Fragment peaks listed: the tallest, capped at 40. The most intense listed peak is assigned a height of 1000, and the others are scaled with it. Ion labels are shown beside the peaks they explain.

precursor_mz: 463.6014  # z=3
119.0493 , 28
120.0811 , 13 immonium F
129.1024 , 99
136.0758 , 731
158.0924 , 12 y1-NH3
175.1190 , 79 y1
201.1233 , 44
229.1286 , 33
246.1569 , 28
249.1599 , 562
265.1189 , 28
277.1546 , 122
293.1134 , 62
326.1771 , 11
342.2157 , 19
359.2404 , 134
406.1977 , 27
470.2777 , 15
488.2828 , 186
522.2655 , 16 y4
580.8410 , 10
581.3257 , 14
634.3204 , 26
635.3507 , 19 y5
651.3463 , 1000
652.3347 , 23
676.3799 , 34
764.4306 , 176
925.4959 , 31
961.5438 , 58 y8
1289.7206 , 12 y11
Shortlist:
#1 VKAEPTKIEAFR, 0.90
Modified residues: none | Precursor error: +0.0 ppm | Species: Bos taurus | Observed mass: 1387.782 Da | Order not fixed by the main ion series: K2-E4, P5-K7, E9-F11
Another precursor seems to contribute: YLYEIAR [z=2] - 246.1569 [y2] | 277.1546 [b2] | 359.2404 [y3] | 488.2828 [y4] | 651.3463 [y5] | 764.4306 [y6]

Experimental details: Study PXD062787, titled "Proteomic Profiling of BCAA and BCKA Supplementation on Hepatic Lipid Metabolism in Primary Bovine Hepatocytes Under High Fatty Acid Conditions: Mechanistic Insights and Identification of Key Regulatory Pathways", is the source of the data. The sample comes from Bos taurus. The sample: material: primary hepatocytes; treatment: BCAA supplementation (33% extra valine, leucine, isoleucine); medium: serum-free medium mimicking early postpartum plasma with 1 mM fatty acids; time: 72 h. The protease used was trypsin. MS used: Q Exactive.